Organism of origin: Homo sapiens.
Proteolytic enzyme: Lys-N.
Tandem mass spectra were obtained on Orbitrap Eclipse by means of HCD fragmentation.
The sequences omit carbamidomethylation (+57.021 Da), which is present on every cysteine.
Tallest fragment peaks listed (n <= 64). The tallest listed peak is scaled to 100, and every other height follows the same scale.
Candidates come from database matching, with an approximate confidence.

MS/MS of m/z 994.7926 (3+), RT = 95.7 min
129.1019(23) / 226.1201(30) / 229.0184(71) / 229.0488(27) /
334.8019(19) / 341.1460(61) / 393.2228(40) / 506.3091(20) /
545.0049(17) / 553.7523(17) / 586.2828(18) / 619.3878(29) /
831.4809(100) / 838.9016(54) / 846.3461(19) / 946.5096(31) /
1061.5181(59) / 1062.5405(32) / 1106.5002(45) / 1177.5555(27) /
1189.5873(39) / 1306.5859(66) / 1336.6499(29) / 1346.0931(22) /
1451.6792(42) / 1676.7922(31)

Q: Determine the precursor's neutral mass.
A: M = (m/z − 1.00728) × 3 = 2981.356 Da.

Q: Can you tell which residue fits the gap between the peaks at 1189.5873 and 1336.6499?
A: A difference of 147.0626 is observed; it matches phenylalanine (F), residue mass 147.0684.

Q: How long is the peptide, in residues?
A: 26 amino acid residues.

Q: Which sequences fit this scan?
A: KDAAAEYDELAEPQDFQDDPDIIAFR (99%)

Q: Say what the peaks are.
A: y3+ = 393.2228, y4+ = 506.3091, y5+ = 619.3878, y7+ = 831.4809, y8+ = 946.5096, y9+ = 1061.5181, y10+ = 1189.5873, y11+ = 1336.6499, y12+ = 1451.6792, y14+ = 1676.7922, y14++ = 838.9016, b6+ = 586.2828, b10+ = 1106.5002, b10++ = 553.7523, b11+ = 1177.5555, b12+ = 1306.5859, b2-H2O+ = 226.1201, PQD internal = 341.1460

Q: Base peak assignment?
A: m/z 831.4809 is labelled y7+, which refers to the last 7 residues (PDIIAFR), charge 1+.